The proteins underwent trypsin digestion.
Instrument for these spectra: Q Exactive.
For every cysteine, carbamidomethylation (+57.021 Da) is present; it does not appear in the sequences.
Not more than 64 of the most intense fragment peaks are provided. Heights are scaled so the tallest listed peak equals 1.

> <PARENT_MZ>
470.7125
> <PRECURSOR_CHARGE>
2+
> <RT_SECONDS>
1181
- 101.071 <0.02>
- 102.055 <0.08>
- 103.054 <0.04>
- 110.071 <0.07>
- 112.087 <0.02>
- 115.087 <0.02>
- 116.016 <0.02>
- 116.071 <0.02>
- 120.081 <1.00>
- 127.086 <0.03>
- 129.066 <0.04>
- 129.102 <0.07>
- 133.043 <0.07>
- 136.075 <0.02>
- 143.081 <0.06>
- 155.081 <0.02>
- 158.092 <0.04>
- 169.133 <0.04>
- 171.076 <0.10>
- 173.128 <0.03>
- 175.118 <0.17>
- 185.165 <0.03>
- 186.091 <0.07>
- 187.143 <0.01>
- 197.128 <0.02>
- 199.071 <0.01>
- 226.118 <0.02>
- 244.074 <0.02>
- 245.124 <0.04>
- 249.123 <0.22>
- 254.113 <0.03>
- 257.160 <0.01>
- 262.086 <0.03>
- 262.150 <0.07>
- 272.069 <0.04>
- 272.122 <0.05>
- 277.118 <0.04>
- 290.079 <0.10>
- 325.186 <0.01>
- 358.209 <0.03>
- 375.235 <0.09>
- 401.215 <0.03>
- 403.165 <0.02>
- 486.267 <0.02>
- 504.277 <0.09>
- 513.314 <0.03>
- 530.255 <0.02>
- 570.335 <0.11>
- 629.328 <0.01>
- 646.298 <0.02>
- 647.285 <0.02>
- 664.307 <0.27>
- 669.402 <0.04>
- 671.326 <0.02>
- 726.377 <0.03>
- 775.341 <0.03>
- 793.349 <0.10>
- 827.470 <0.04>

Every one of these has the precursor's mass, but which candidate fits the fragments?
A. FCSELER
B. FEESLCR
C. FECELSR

Option C: FECELSR.

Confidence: 99%
Peak labels: 175.118 y1 +R | 262.150 y2 +S | 375.235 y3 +L | 504.277 y4 +E | 664.307 y5 +C | 793.349 y6 +E | 277.118 b2 +FE | 158.092 y1-NH3 | 245.124 y2-NH3 | 358.209 y3-NH3 | 486.267 y4-H2O | 646.298 y5-H2O | 647.285 y5-NH3 | 775.341 y6-H2O | 249.123 a2 | 262.086 EC-CO internal | 272.069 EC-H2O internal | 290.079 EC internal | 403.165 CEL internal | 102.055 imm(E) | 112.087 imm(R-NH3) | 120.081 imm(F) | 133.043 imm(C(cam))